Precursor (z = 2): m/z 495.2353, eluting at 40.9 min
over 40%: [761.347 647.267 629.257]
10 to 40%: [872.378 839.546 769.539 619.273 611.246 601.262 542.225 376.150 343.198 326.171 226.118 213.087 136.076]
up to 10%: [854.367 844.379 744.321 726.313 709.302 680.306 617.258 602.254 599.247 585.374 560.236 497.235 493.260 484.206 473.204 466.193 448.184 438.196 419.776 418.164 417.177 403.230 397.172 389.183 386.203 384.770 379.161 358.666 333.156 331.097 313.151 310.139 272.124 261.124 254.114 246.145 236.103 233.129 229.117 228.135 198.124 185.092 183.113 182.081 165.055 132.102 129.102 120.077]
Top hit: YPDPSSPQV, 70%; or PYDPSSPQV, 30%
The peaks leave doubt about the order of one residue pair.
Observed mass: 988.456 Da
Interpreted peaks (best match): 136.076 imm(Y); 185.092 int PS; 198.124 int PQ-CO; 213.087 int PD; 226.118 int PQ; 228.135 y2-H2O; 229.117 y2-NH3; 233.129 a2; 246.145 y2; 254.114 int PSS-H2O; 261.124 b2; 272.124 int PSS; 310.139 int PDP; 313.151 int SPQ; 326.171 y3-NH3; 343.198 y3; 376.150 b3; 397.172 int PDPS; 473.204 b4; 484.206 int PDPSS; 497.235 int PSSPQ; 542.225 b5-H2O; 560.236 b5; 619.273 a6; 629.257 b6-H2O; 647.267 b6; 726.313 b7-H2O; 744.321 b7; 844.379 a8; 854.367 b8-H2O; 872.378 b8

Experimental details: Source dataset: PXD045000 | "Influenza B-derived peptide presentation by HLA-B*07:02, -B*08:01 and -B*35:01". The biological material was derived from Homo sapiens. The sample: strain: C1R.B*35:01; material: B-lymphoblastoid cells; genotype: transfected with HLA-B*35:01; treatment: uninfected; extract: HLA class I peptides immunopurified with W6/32 antibody; fraction: pool 9. A protease was not used on the sample before the peptides were measured. The spectra were recorded on Q Exactive.